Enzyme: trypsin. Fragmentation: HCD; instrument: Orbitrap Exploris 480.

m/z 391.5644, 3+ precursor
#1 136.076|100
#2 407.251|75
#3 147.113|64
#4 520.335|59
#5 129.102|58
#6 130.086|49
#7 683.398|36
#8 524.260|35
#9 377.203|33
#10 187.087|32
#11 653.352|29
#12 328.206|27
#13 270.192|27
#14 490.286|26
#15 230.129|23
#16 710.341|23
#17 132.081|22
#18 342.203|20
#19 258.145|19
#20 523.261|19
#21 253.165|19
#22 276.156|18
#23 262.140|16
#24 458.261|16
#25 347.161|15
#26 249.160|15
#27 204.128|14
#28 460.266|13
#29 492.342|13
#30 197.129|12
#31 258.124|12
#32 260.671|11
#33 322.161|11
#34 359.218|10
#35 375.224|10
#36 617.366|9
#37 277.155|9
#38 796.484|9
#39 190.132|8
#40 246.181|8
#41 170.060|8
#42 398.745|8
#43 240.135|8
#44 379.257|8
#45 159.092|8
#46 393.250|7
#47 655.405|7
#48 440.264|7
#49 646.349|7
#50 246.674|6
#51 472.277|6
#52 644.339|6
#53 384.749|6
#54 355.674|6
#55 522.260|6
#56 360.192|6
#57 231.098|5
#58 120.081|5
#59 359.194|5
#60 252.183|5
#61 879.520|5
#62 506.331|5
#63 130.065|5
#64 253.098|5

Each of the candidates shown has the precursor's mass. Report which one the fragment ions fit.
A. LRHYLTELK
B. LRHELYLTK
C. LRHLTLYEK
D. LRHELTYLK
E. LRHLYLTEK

E, which is LRHLYLTEK.

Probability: 99%
Ion assignments: {"136.076": "imm. Y", "407.251": "b3+", "147.113": "y1+", "520.335": "b4+", "129.102": "y1-H2O+", "130.086": "y1-NH3+", "683.398": "b5+", "377.203": "y3+", "653.352": "y5+", "270.192": "b2+", "490.286": "y4+", "342.203": "b5++", "258.145": "y2-H2O+", "253.165": "b2-NH3+", "276.156": "y2+", "249.160": "internal-LY-CO", "204.128": "b3++", "492.342": "a4+", "260.671": "b4++", "277.155": "internal-LY", "796.484": "b6+", "398.745": "b6++", "379.257": "a3+", "655.405": "a5+", "440.264": "b7-H2O++", "472.277": "y4-H2O+", "231.098": "internal-TE", "359.194": "y3-H2O+", "252.183": "b2-H2O+", "879.520": "b7-H2O+"}